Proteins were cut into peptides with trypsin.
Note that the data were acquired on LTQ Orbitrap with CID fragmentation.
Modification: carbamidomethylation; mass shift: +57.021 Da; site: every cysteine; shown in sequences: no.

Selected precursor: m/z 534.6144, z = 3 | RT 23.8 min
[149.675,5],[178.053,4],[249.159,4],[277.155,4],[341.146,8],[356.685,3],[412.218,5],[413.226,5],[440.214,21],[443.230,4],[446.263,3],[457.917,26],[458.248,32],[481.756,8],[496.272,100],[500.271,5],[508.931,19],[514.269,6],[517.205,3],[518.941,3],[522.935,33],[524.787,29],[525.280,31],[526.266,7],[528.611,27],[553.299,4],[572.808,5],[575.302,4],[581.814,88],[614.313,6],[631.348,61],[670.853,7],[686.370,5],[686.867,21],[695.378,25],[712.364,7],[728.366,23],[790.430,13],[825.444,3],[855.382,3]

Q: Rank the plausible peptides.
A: DPQVISHLHEAIDK (prob. 99%)

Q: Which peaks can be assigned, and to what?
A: 446.263 [y4], 575.302 [y5 +E], 712.364 [y6 +H], 356.685 [y6++], 825.444 [y7 +L], 413.226 [y7++], 481.756 [y8++ +H], 581.814 [y10++ +IS], 631.348 [y11++ +V], 695.378 [y12++ +Q], 496.272 [y13+++ +P], 341.146 [b3 +DPQ], 440.214 [b4 +V], 553.299 [b5 +I], 514.269 [b9++], 614.313 [b11++ +EA], 670.853 [b12++ +I], 728.366 [b13++ +D], 572.808 [y10-H2O++], 686.370 [y12-H2O++], 686.867 [y12-NH3++], 412.218 [a4], 528.611 [p-H2O+++]